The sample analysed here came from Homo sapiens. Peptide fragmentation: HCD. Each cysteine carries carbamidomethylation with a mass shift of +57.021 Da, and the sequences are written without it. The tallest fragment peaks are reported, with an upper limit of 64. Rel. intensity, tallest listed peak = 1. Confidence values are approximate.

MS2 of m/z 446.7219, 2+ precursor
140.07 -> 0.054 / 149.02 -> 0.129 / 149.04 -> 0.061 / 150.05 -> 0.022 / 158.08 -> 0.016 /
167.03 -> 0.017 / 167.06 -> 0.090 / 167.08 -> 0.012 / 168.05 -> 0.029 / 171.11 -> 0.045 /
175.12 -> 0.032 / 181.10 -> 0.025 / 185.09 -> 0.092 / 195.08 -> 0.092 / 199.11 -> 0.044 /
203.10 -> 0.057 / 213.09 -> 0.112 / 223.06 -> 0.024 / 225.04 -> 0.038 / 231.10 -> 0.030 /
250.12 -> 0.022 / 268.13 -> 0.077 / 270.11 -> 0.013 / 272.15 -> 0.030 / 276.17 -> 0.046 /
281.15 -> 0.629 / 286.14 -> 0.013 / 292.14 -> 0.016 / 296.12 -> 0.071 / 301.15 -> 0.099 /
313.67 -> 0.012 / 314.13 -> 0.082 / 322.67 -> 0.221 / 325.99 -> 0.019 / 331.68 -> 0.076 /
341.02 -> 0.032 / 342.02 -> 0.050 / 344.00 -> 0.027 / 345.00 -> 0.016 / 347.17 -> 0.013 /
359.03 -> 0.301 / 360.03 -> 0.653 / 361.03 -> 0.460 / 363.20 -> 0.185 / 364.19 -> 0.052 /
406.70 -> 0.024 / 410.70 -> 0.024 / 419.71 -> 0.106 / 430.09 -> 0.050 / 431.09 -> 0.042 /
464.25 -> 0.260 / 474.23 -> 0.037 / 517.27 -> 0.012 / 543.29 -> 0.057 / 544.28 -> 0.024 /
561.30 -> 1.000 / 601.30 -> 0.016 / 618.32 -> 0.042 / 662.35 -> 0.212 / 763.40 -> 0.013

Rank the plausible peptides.
ETTPTSTR
Estimated probability: 0.99
Alternatives: none found

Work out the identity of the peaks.
internal TP-CO (171.11) | y1+ (175.12) | internal TP-H2O (181.10) | internal TP (199.11) | a2+ (203.10) | b2-H2O+ (213.09) | b2+ (231.10) | internal PTS-H2O (268.13) | y5-H2O++ (272.15) | y2+ (276.17) | y5++ (281.15) | internal PTS (286.14) | b3-H2O+ (314.13) | y6-H2O++ (322.67) | y6++ (331.68) | y3+ (363.20) | y4+ (464.25) | y5-H2O+ (543.29) | y5+ (561.30) | y6+ (662.35) | y7+ (763.40)

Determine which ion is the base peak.
You are looking at y5+ at m/z 561.30, which corresponds to the last 5 residues (PTSTR), charge 1+.